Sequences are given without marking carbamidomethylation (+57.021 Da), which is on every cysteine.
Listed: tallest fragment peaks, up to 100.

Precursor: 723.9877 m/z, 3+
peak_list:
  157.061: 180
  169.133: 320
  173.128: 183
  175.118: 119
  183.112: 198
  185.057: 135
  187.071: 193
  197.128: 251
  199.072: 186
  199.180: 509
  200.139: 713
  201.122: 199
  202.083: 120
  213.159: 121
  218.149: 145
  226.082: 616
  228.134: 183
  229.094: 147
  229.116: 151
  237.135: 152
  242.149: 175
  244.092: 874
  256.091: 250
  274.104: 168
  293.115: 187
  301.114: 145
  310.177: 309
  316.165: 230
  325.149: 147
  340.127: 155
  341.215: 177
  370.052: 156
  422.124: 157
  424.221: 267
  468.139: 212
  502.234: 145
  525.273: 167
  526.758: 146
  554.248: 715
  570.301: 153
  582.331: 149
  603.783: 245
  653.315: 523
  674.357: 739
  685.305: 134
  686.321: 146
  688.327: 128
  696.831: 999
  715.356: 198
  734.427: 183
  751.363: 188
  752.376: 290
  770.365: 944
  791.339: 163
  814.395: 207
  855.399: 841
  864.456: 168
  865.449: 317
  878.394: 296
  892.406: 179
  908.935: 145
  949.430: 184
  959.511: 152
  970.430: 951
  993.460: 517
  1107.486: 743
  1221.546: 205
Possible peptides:
#1 SGENNEFSVVHN(deam)GICTNYK 0.99
Molecular formula: C91H136N26O34S | Calculated monoisotopic mass: 2168.9433 Da | Error: -0.9 ppm | Intensity explained: 38% | Cleavages seen: 12 of 18 | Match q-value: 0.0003 | Residues whose order the peaks leave open: S1-E3, N4-E6, G13-I14, Y18-K19
Peaks accounted for: b3-H2O 256.091, b3 274.104, GEN internal 301.114, y2 310.177, y3 424.221, y4 525.273, y9^2 554.248, y10^2 603.783, y11^2 653.315, y5 685.305, y12-NH3^2 688.327, y12^2 696.831, y13^2 770.365, y7 855.399, y8 970.430, y9 1107.486

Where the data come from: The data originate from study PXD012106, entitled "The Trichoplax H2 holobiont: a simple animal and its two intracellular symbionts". The biological material was derived from Trichoplax sp. H2. Experimental condition: material: whole animals. Proteins were cut into peptides with trypsin. Which instrument and fragmentation? Q Exactive and HCD.